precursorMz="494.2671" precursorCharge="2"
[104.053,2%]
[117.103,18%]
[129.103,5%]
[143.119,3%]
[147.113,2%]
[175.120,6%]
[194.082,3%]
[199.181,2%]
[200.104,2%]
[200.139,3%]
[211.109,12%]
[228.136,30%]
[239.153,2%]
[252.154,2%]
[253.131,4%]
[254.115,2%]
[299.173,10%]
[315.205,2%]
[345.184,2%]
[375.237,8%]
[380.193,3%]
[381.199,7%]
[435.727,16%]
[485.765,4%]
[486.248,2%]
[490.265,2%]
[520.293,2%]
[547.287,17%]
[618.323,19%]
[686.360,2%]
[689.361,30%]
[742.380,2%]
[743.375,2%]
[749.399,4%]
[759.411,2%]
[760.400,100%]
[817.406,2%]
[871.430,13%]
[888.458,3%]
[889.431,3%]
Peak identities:
175.120 y1
200.104 int QA
200.139 a2
211.109 b2-NH3
228.136 b2
299.173 b3
345.184 y7²⁺
375.237 y3
435.727 y9-H2O²⁺
490.265 y4
547.287 y5
618.323 y6
689.361 y7
743.375 y8-NH3
760.400 y8
871.430 y9-NH3
888.458 y9
Match: VQAAAGDTVR [very strong]
Modifications: none
Chemical formula: C40H70N14O15
Calculated monoisotopic mass: 986.5145 Da
Explained intensity: 78%
Backbone bonds with an ion: 8 of 9
Protein: Nucleotide-binding protein DEACI_0378 (DEACI_0378, A0A8S0VY17)
Position in protein: 85-94
Species: Acididesulfobacillus acetoxydans
Neutral mass: 986.520 Da

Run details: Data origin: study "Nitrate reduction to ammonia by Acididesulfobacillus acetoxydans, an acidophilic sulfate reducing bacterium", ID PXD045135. The sample was taken from Acididesulfobacillus acetoxydans. Sample conditions: strain: DSM 29876; material: cells; medium: anoxic basal medium with glycerol and yeast extract; time: mid-exponential phase; treatment: nitrate as electron acceptor (20 mM nitrate). Protease used: trypsin. The instrument in this experiment was Orbitrap Exploris 480; ions were fragmented by HCD.